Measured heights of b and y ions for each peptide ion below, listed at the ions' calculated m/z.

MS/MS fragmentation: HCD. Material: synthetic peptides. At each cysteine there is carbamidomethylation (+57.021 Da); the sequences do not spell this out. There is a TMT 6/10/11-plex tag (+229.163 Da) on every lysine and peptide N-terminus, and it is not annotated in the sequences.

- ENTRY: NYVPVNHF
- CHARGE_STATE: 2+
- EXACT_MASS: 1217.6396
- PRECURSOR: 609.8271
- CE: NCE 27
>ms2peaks
303.1452 ... 28 y2+
417.1881 ... 11 y3+
507.2765 ... 18 b2+
527.2876 ... 44 b7++
606.3448 ... 76 b3+
613.3093 ... 24 y5+
703.3976 ... 5 b4+
802.4661 ... 34 b5+
916.5090 ... 100 b6+

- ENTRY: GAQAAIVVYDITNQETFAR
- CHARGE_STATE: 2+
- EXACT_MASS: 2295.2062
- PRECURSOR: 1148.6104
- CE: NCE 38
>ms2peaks
175.1190 ... 24 y1+
246.1561 ... 4 y2+
287.1917 ... 17 b1+
358.2288 ... 33 b2+
393.2245 ... 6 y3+
486.2874 ... 59 b3+
494.2722 ... 19 y4+
557.3245 ... 66 b4+
623.3148 ... 4 y5+
628.3616 ... 100 b5+
741.4457 ... 78 b6+
751.3734 ... 6 y6+
840.5141 ... 51 b7+
865.4163 ... 7 y7+
939.5825 ... 29 b8+
966.4639 ... 8 y8+
1079.5480 ... 50 y9+
1102.6458 ... 7 b9+
1194.5750 ... 10 y10+
1217.6727 ... 14 b10+
1330.7568 ... 4 b11+
1357.6383 ... 15 y11+
1431.8044 ... 2 b12+
1456.7067 ... 14 y12+
1555.7751 ... 14 y13+
1668.8591 ... 5 y14+
1739.8962 ... 3 y15+

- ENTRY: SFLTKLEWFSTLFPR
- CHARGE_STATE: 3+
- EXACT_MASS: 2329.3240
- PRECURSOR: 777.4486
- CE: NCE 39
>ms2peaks
175.1190 ... 83 y1+
272.1717 ... 66 y2+
317.2022 ... 60 b1+
419.2401 ... 24 y3+
464.2707 ... 37 b2+
518.3338 ... 48 b5++
532.3242 ... 16 y4+
574.8758 ... 37 b6++
577.3547 ... 44 b3+
639.3971 ... 100 b7++
678.4024 ... 23 b4+
720.4039 ... 30 y6+
732.4368 ... 45 b8++
805.9709 ... 22 b9++
849.4870 ... 41 b10++
867.4723 ... 36 y7+
900.0108 ... 38 b11++
1007.5718 ... 24 y14++
1053.5516 ... 30 y8+
1078.6134 ... 20 b14++
1182.5942 ... 22 y9+

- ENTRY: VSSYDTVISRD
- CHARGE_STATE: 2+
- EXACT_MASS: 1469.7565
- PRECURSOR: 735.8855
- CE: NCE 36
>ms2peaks
290.1459 ... 9 y2+
329.2386 ... 66 b1+
377.1779 ... 15 y3+
416.2707 ... 17 b2+
490.2620 ... 12 y4+
503.3027 ... 17 b3+
589.3304 ... 16 y5+
666.3660 ... 17 b4+
669.3668 ... 15 b10++
690.3781 ... 100 y6+
781.3929 ... 81 b5+
805.4050 ... 11 y7+
882.4406 ... 55 b6+
968.4683 ... 10 y8+
981.5090 ... 47 b7+
1094.5931 ... 11 b8+
1142.5323 ... 41 y10+
1181.6251 ... 10 b9+

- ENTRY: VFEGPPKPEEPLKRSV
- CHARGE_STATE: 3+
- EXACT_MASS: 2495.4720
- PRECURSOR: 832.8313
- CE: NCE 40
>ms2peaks
329.2386 ... 100 b1+
361.2194 ... 6 y3+
464.8107 ... 20 y6++
476.3070 ... 40 b2+
529.3320 ... 11 y7++
605.3496 ... 55 b3+
607.3709 ... 26 b7++
642.3797 ... 8 y9++
662.3711 ... 50 b4+
718.4773 ... 5 y4+
720.4186 ... 10 b9++
759.4238 ... 6 b5+
784.9399 ... 7 b10++
821.0086 ... 4 y10++
833.4662 ... 28 b11++
869.5350 ... 8 y11++
918.0614 ... 14 y12++
928.6141 ... 48 y6+
946.5721 ... 23 y13++
1057.6567 ... 17 y7+
1084.6276 ... 10 y15++
1186.6993 ... 5 y8+
1213.7345 ... 4 b7+
1283.7521 ... 43 y9+

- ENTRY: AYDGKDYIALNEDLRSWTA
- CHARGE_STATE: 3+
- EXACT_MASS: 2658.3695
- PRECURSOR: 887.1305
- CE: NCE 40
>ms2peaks
191.1026 ... 5 y2+
301.2073 ... 28 b1+
464.2707 ... 10 b2+
497.2921 ... 8 b5++
554.8056 ... 96 b6++
579.2976 ... 60 b3+
620.3151 ... 5 y5+
636.3373 ... 43 b7++
692.8793 ... 29 b8++
728.3978 ... 37 b9++
733.3992 ... 100 y6+
784.9399 ... 12 b10++
841.9614 ... 6 b11++
848.4261 ... 9 y7+
906.4826 ... 5 b12++
963.9961 ... 23 b13++
977.4687 ... 6 y8+
1020.5381 ... 3 b14++
1041.0469 ... 13 y16++
1091.5116 ... 9 y9+
1098.5603 ... 2 y17++
1108.6039 ... 4 b6+
1180.0920 ... 3 y18++
1204.5957 ... 10 y10+
1271.6672 ... 3 b7+
1275.6328 ... 14 y11+
1388.7168 ... 6 y12+
1551.7802 ... 12 y13+

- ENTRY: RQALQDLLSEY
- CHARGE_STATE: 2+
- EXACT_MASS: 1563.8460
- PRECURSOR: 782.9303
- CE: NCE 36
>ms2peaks
182.0812 ... 7 y1+
386.2713 ... 4 b1+
413.7585 ... 5 b5++
471.2719 ... 100 b6++
514.3299 ... 3 b2+
527.8140 ... 25 b7++
584.3560 ... 15 b8++
585.3670 ... 5 b3+
627.8720 ... 6 b9++
692.3933 ... 4 b10++
698.4510 ... 2 b4+
826.5096 ... 3 b5+
941.5366 ... 29 b6+
1054.6206 ... 12 b7+
1167.7047 ... 6 b8+

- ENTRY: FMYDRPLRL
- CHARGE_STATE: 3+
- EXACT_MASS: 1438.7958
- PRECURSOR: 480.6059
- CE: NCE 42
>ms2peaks
132.1019 ... 6 y1+
249.6736 ... 8 y4++
288.2030 ... 20 y2+
327.7241 ... 29 y5++
377.2386 ... 100 b1+
401.2871 ... 15 y3+
466.7693 ... 2 y7++
471.7389 ... 20 b5++
498.3398 ... 48 y4+
508.2791 ... 62 b2+
520.2653 ... 5 b6++
532.2895 ... 4 y8++
576.8073 ... 8 b7++
654.4410 ... 1 y5+
671.3424 ... 11 b3+
786.3694 ... 19 b4+

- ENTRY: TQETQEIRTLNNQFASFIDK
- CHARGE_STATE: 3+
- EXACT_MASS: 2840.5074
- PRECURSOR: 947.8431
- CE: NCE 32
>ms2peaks
331.2179 ... 1 b1+
376.2757 ... 6 y1+
491.3027 ... 1 y2+
838.4872 ... 1 y5+
946.4679 ... 2 b6+
948.5306 ... 100 y14++
1233.6267 ... 2 b19++